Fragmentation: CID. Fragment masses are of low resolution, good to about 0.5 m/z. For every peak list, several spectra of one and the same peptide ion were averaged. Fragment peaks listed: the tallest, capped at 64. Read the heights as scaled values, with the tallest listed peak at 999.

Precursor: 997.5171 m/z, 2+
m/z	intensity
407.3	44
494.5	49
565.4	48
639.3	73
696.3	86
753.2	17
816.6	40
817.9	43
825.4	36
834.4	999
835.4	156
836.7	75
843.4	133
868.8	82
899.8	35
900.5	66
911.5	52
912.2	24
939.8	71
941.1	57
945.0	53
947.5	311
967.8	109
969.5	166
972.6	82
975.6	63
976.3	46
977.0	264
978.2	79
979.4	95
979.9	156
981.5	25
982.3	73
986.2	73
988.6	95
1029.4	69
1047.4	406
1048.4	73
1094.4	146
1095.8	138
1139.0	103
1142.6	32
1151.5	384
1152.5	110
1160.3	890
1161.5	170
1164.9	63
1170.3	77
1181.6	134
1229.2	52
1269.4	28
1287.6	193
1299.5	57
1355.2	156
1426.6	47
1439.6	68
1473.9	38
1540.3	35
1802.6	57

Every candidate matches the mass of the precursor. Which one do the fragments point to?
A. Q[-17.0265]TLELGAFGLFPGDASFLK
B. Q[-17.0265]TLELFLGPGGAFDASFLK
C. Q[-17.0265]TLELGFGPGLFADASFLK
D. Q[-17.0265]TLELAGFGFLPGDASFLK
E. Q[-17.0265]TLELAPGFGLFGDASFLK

D.

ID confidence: 0.99
Fragment ions: y3+ 407.3 | y5+ 565.4 | y8+ 834.4 | y9+ 947.5 | y10+ 1094.4 | y11+ 1151.5 | y14+ 1426.6 | b6+ 639.3 | b7+ 696.3 | b8+ 843.4 | b9+ 900.5 | b10+ 1047.4 | b11+ 1160.3 | b8-H2O+ 825.4 | b10-H2O+ 1029.4 | b11-H2O+ 1142.6 | precursor-H2O++ 988.6 | y8+ isotope 835.4 | b10+ isotope 1048.4 | y11+ isotope 1152.5 | b11+ isotope 1161.5